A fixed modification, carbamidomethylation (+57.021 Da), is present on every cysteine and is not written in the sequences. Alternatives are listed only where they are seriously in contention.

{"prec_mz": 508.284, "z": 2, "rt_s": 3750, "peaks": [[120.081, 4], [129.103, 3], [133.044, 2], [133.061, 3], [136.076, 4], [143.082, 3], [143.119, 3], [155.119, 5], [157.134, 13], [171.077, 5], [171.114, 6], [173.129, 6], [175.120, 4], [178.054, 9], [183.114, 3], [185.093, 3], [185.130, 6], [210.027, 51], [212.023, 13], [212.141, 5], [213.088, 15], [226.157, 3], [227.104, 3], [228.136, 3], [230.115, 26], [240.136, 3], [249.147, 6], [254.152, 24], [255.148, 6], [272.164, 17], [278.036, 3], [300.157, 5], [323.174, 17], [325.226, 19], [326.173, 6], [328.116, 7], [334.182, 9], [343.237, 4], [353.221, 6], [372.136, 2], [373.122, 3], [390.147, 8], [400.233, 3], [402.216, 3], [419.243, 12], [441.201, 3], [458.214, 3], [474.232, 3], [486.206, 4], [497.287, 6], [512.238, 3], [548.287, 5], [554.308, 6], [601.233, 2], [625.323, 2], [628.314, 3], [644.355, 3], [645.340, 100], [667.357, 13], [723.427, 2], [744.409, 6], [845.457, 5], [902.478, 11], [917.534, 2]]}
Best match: LGTVPQ[Deamidated]FPR (near certain)
PTMs: deamidation on Q6; Intensity explained: 44%; Backbone bonds with an ion: 7 of 8; Taxon: Homo sapiens; Order taken from the database: F7-P8
Interpreted peaks:
120.081 immonium F
143.119 a2
171.114 b2
175.120 y1
227.104 internal PQ[Deamidated]
254.152 b3-H2O
255.148 y2-NH3
272.164 b3
323.174 y5²⁺
326.173 internal VPQ[Deamidated]
353.221 b4-H2O
402.216 y3-NH3
419.243 y3
548.287 y4
628.314 y5-NH3
645.340 y5
744.409 y6
845.457 y7
902.478 y8

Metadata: Biological source: Homo sapiens. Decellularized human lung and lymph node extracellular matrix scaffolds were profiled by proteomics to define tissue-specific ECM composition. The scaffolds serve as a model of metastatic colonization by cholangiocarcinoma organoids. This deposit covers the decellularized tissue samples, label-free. The sample: material: decellularized lung tissue. For digestion, trypsin was used. Measured on Orbitrap Fusion Lumos (HCD).